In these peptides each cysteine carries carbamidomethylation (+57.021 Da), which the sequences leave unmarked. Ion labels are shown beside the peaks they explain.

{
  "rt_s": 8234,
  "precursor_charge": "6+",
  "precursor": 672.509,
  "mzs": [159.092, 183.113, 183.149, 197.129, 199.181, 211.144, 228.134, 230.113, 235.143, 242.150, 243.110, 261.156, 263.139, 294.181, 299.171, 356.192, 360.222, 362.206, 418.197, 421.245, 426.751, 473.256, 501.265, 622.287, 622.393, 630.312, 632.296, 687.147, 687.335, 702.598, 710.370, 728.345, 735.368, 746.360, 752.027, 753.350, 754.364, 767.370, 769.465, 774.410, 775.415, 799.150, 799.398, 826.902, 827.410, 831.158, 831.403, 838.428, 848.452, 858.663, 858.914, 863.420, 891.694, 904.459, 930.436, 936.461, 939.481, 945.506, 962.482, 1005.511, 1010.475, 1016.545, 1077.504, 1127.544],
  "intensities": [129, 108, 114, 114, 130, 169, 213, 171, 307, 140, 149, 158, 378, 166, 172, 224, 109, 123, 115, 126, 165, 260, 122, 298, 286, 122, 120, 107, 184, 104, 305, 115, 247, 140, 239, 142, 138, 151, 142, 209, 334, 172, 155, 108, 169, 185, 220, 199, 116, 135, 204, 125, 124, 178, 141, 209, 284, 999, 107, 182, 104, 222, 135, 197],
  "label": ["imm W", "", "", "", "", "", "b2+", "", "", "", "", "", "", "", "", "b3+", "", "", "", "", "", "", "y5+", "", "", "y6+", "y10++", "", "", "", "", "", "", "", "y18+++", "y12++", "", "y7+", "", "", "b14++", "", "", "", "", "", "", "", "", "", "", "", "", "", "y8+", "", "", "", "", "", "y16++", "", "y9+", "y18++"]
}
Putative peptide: INQLLQEAGEKPLDNIPHTYHILEWFYHEAGPEK
Reliability: 0.90
PTMs: none
Elemental formula: C186H273N47O54
Calculated mass: 4029.0061 Da
Backbone bonds with an ion: 12 of 33
Organism: Aquifex aeolicus

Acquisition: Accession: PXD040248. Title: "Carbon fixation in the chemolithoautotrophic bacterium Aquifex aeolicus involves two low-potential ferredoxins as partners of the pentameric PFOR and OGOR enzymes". Organism of origin: Aquifex aeolicus. Experimental condition: strain: VF5; material: cells; medium: SME mineral medium with thiosulfate under H2/CO2; time: late exponential phase; extract: total protein extract (5% SDS), S-Trap digestion. Peptides were generated by digestion with trypsin. The instrument in this experiment was Q Exactive; ions were fragmented by HCD.